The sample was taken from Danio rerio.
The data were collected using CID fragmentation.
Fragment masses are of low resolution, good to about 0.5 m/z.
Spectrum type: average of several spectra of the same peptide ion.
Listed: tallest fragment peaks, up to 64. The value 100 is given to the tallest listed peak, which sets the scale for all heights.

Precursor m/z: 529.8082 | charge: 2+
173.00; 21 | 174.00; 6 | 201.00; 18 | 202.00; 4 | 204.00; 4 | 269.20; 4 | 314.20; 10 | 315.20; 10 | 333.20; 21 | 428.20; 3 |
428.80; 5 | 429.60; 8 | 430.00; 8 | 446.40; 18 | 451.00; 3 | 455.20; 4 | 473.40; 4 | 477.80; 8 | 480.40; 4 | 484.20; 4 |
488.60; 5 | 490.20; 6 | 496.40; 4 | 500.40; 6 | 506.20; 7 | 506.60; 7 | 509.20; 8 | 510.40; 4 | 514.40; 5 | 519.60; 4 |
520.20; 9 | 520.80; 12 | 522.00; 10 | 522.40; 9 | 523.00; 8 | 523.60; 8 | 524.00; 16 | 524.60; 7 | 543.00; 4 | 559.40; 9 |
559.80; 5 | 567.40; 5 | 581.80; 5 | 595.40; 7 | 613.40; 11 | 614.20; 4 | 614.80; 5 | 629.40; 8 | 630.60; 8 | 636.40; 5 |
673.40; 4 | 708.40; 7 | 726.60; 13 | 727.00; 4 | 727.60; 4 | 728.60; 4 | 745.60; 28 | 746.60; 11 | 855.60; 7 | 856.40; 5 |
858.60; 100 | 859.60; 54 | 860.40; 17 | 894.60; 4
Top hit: SILDALLEGK
ID confidence: 99%
Mods: none
Monoisotopic mass: 1057.6019 Da
Matched intensity: 54%
Bond coverage: 7 of 9
Peak annotations:
m/z 201.00: b2
m/z 314.20: b3
m/z 333.20: y3
m/z 446.40: y4
m/z 500.40: b5
m/z 520.80: parent-H2O^2+
m/z 559.40: y5
m/z 595.40: b6-H2O
m/z 613.40: b6
m/z 630.60: y6
m/z 726.60: b7
m/z 745.60: y7
m/z 746.60: y7 isotope
m/z 855.60: b8
m/z 856.40: b8 isotope
m/z 858.60: y8
m/z 859.60: y8 isotope
m/z 894.60: b9-H2O